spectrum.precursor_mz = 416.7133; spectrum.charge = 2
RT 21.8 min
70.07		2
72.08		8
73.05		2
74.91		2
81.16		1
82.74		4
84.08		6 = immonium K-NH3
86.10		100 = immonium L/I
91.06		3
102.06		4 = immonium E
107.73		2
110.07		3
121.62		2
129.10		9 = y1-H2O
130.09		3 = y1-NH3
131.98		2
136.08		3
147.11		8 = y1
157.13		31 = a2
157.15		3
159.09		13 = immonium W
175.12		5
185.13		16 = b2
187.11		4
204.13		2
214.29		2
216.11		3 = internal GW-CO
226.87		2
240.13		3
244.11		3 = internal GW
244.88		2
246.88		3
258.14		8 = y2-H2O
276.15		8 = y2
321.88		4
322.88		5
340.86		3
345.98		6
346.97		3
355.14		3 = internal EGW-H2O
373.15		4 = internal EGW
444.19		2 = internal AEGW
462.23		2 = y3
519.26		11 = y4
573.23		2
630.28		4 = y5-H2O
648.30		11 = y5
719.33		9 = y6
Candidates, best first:
1. LAEGWEK [0.99]
Explained intensity: 75%
Bond coverage: 6 of 6
From protein: Transketolase (ASPBRDRAFT_194499, A0A1L9UPI5)
Organism: Aspergillus brasiliensis

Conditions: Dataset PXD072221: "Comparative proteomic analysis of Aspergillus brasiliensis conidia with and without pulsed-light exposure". The sample was sourced from Aspergillus brasiliensis CBS 101740. Recorded for this sample: strain: CBS 101740; material: conidia; treatment: pulsed light; dose: 1.24 J/cm2. Cleaved with trypsin. The experiment used Q Exactive HF as its mass spectrometer.